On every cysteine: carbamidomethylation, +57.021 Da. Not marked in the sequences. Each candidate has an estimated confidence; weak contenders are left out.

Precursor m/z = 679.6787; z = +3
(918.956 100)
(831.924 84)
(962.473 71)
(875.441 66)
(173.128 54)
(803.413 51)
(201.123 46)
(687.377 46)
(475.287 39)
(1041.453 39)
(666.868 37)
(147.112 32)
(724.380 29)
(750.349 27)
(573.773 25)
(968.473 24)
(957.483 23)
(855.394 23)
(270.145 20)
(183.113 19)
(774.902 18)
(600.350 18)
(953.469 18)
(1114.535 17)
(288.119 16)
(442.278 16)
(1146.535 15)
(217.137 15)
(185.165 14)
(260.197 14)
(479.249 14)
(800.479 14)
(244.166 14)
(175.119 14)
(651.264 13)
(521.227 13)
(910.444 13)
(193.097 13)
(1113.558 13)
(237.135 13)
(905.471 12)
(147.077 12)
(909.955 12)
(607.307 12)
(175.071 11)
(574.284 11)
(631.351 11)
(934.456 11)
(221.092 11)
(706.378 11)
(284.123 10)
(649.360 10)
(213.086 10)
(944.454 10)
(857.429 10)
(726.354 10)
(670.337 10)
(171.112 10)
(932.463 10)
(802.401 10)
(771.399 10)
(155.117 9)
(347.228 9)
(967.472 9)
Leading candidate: LSSSGGTDASIRPFADGASLK
Match confidence: near certain
Modified residues: none
From protein: UNC-45/Cro1/She4 central domain-containing protein (A0A7M7G5Z9)
Measured neutral mass: 2036.014 Da
Order not shown by the fragments: S10-R12, P13-D16, G17-A18
Fragment assignments:
* 147.112 = y1
* 260.197 = y2
* 347.228 = y3
* 475.287 = y5
* 905.471 = y9
* 631.351 = y12++
* 666.868 = y13++
* 724.380 = y14++
* 774.902 = y15++
* 803.413 = y16++
* 831.924 = y17++
* 875.441 = y18++
* 918.956 = y19++
* 962.473 = y20++
* 201.123 = b2
* 909.955 = y19-H2O++
* 910.444 = y19-NH3++
* 953.469 = y20-H2O++
* 183.113 = b2-H2O
* 270.145 = b3-H2O
* 173.128 = a2
* 147.077 = int. SS-CO
* 175.071 = int. SS
* 288.119 = int. TDA

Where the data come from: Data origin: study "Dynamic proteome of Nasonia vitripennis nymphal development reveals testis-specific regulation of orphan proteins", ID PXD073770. Sample: Nasonia vitripennis. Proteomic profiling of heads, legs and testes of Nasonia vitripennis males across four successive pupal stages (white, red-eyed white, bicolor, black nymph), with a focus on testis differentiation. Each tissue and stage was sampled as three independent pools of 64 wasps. enzyme=trypsin. Spectra were acquired on Q Exactive HF.